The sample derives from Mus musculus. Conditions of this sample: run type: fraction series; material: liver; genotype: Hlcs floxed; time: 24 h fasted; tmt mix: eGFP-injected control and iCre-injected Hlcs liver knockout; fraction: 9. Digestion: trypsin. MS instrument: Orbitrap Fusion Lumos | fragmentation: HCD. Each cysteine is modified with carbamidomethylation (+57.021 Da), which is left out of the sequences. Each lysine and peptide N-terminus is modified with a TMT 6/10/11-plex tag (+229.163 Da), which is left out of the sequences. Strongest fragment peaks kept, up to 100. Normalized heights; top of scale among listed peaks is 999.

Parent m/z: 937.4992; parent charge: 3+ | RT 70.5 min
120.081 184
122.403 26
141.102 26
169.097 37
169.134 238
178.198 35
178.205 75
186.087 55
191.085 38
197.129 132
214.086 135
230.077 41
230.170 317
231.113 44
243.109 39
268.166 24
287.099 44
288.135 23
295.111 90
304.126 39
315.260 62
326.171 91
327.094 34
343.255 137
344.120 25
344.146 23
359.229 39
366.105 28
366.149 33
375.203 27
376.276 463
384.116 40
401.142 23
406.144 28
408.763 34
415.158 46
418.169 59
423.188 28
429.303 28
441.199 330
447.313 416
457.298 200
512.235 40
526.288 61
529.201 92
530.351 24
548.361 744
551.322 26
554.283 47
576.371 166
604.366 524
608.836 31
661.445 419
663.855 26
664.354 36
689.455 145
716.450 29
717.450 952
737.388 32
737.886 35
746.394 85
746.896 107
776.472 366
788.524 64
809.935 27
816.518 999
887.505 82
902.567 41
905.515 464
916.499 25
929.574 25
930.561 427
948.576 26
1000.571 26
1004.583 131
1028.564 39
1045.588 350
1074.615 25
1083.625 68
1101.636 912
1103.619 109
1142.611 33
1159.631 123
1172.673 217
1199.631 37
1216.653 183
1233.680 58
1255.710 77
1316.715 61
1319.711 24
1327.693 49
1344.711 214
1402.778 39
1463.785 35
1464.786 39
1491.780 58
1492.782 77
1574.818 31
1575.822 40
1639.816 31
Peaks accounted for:
376.28 → y1+ +K
447.31 → y2+ +A
548.36 → y3+ +T
661.45 → y4+ +I
776.47 → y5+ +D
905.52 → y6+ +E
1004.58 → y7+ +V
1101.64 → y8+ +P
551.32 → y8++
1172.67 → y9+ +A
1319.71 → y10+ +M[Oxidation]
343.26 → b1+ +I
457.30 → b2+ +N
604.37 → b3+ +F
717.45 → b4+ +L
816.52 → b5+ +V
930.56 → b6+ +N
1045.59 → b7+ +N[Deamidated]
1159.63 → b9+ +GG
1216.65 → b10+ +G
1344.71 → b11+ +Q
1491.78 → b12+ +F
530.35 → y3-H2O+
887.51 → y6-H2O+
1083.63 → y8-H2O+
1255.71 → y10-CH4SO+
1402.78 → y11-CH4SO+
1028.56 → b7-NH3+
1142.61 → b9-NH3+
1199.63 → b10-NH3+
1327.69 → b11-NH3+
1574.82 → b13-CH4SO+
315.26 → a1+
429.30 → a2+
576.37 → a3+
689.46 → a4+
788.52 → a5+
902.57 → a6+
1316.72 → a11+
1463.79 → a12+
141.10 → int AP-CO
169.10 → int AP
169.13 → int PV-CO
186.09 → int GQ
197.13 → int PV
230.08 → int NN[Deamidated]
243.11 → int GGQ
268.17 → int APV
287.10 → int NN[Deamidated]G
295.11 → int FM[Oxidation]
326.17 → int PVE
344.12 → int NN[Deamidated]GG
344.15 → int VED
366.15 → int FM[Oxidation]A
375.20 → int NFL
441.20 → int PVED
554.28 → int PVEDI
120.08 → immonium F
230.17 → cleaved tag
1464.79 → a12+ isotope
1492.78 → b12+ isotope
1575.82 → b13-CH4SO+ isotope
Matches:
1. INFLVNN[Deamidated]GGGQFM[Oxidation]APVEDITAK (99%)
Modifications: deamidation on N7 and oxidation on M13 | Error: +1.1 ppm | Bonds covered: 20 of 21 | Source protein: Peroxisomal trans-2-enoyl-CoA reductase (Pecr, Q99MZ7)